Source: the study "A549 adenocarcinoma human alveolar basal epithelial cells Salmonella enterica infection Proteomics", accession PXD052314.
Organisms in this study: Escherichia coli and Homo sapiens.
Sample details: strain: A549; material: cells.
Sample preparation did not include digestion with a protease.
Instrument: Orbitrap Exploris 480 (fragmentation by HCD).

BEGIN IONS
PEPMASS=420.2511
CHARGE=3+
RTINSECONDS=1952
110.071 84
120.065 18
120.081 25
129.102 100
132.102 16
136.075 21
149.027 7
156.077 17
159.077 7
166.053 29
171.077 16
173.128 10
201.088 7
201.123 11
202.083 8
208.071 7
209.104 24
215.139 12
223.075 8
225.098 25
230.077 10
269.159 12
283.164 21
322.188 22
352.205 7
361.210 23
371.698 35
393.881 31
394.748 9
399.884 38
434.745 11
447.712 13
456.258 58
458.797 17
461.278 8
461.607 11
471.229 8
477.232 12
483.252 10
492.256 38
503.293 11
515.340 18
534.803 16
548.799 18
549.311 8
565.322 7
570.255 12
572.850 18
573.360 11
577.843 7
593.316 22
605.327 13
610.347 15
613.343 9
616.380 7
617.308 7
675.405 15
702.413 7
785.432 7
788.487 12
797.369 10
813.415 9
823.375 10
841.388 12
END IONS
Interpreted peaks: immonium H (110.071); y8²⁺ (515.340); y9²⁺ (572.850); y7²⁺ (458.797); y1 (132.102); y5 (675.405); y2 (269.159); y6 (788.487); b2 (230.077); y6²⁺ (394.748); a2 (202.083)
Suggested sequence: NDLKLLRHHL
Confidence: confident
Modified residues: none
Share of listed intensity explained: 19%
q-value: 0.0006
Protein match: Glutathione S-transferase kappa 1 (GSTK1, Q9Y2Q3)
Residues: 68-77
Organism: Homo sapiens
Neutral mass: 1257.731 Da